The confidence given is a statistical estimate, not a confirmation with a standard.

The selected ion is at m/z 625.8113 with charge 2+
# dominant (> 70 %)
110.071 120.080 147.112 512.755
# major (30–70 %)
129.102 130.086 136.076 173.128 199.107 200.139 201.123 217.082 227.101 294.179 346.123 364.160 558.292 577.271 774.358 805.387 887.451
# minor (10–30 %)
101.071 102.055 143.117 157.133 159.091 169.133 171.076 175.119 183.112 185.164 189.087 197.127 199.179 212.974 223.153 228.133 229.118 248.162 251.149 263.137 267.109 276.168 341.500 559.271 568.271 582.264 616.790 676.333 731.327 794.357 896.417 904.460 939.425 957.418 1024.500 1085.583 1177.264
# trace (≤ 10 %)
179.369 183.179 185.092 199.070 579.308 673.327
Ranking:
1) PEHLTDTYFK (prob. 90%)
Calculated mass: 1249.5979 Da
Precursor error: +8.1 ppm
Share of listed intensity explained: 64%
Cleavages seen: 9 of 9
Termini: one end was not made by the enzyme
Residues the ladder does not order: none
Ions assigned:
m/z 147.112: y(1)
m/z 294.179: y(2)
m/z 558.292: y(4)
m/z 673.327: y(5)
m/z 774.358: y(6)
m/z 887.451: y(7)
m/z 1024.500: y(8)
m/z 512.755: y(8) 2+
m/z 577.271: y(9) 2+
m/z 227.101: b(2)
m/z 364.160: b(3)
m/z 794.357: b(7)
m/z 957.418: b(8)
m/z 129.102: y(1)-H2O
m/z 130.086: y(1)-NH3
m/z 276.168: y(2)-H2O
m/z 568.271: y(9)-H2O 2+
m/z 939.425: b(8)-H2O
m/z 199.107: a(2)
m/z 616.790: precursor-H2O 2+
m/z 189.087: TD-CO internal
m/z 199.070: TD-H2O internal
m/z 217.082: TD internal
m/z 223.153: HL-CO internal
m/z 251.149: HL internal
m/z 267.109: EH internal
m/z 102.055: immonium E
m/z 110.071: immonium H
m/z 120.080: immonium F
m/z 136.076: immonium Y

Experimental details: The sample is from Bos taurus. Conditions of this sample: strain: German Holstein; material: kidney cortex and medulla; medium: total mixed ration, 15% crude protein. Digestion: trypsin. Instrument used: Q Exactive HF.